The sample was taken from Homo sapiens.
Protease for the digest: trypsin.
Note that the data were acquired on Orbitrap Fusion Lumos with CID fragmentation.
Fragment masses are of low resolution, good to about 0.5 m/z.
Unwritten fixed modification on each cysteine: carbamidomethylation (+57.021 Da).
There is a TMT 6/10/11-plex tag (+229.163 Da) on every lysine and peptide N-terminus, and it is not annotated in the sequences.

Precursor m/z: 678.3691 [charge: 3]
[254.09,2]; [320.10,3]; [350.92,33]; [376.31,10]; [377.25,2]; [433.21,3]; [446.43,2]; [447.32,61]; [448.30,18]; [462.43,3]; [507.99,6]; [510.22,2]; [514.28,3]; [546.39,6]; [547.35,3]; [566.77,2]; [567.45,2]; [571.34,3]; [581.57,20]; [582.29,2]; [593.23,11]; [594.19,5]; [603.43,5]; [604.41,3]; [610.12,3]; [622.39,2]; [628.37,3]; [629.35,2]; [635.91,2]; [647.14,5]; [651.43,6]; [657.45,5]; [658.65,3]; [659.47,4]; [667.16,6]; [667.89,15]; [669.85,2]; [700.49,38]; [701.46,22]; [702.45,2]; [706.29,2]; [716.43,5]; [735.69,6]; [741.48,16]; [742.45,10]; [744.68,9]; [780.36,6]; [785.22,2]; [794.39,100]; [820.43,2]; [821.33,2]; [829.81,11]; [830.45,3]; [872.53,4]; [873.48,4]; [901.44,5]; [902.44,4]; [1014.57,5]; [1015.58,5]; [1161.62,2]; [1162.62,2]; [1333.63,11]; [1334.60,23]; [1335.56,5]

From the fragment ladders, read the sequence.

A precursor at m/z 678.3691 with charge 3+ means a neutral mass of 2032.085 Da.

y fragments, read from the C-terminus, starting with one water and one proton (19.018):
y1 376.31: +357.29 = K(+229.16)
y2 447.32: +71.01 = A
y3 546.39: +99.07 = V
y4 603.43: +57.04 = G
y5 700.49: +97.06 = P
y7 872.53: +172.04 = possibly A + T, or D + G (order not shown)
Spacing between the final y ion and MH+: 1160.56 = a gap, left open

b series, N-terminal end first, starting from the mass of a proton (1.007):
b ion 514.28: +513.27 = possibly F + H, or H + M(+15.99), or Q + R, after taking off the terminal +229.16 (order not shown)
b ion 628.37: +114.09 = N
b ion 741.48: +113.11 = L/I
b ion 901.44: +159.96 = C(+57.02)
b ion 1014.57: +113.13 = L/I
b ion 1161.62: +147.05 = tentatively F, or M(+15.99)
b ion 1333.63: +172.01 = possibly A + T, or D + G (order not shown)

Combined: <513.27>NLCL<147.05><172.01>PGVAK. These steps give only the mass of each gap. Mass does not tell L from I, so L stands for either.

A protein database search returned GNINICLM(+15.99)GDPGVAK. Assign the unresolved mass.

513.27 Da is (+229.16)-GNI, whose residues add up to 513.311.
147.05 Da is M(+15.99), whose residues add up to 147.035.
172.01 Da is GD, whose residues add up to 172.048.
Total: 2032.085 Da calculated, 2032.085 Da from the precursor.

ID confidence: firm
What each peak is: 376.31 [y1] | 447.32 [y2] | 546.39 [y3] | 603.43 [y4] | 700.49 [y5] | 350.92 [y5++] | 872.53 [y7] | 647.14 [y10++] | 514.28 [b3] | 628.37 [b4] | 741.48 [b5] | 901.44 [b6] | 1014.57 [b7] | 507.99 [b7++] | 1161.62 [b8] | 581.57 [b8++] | 1333.63 [b10] | 744.68 [b12++] | 794.39 [b13++] | 829.81 [b14++] | 377.25 [y1 iso1] | 448.30 [y2 iso1] | 547.35 [y3 iso1] | 629.35 [b4 iso1] | 701.46 [y5 iso1] | 742.45 [b5 iso1]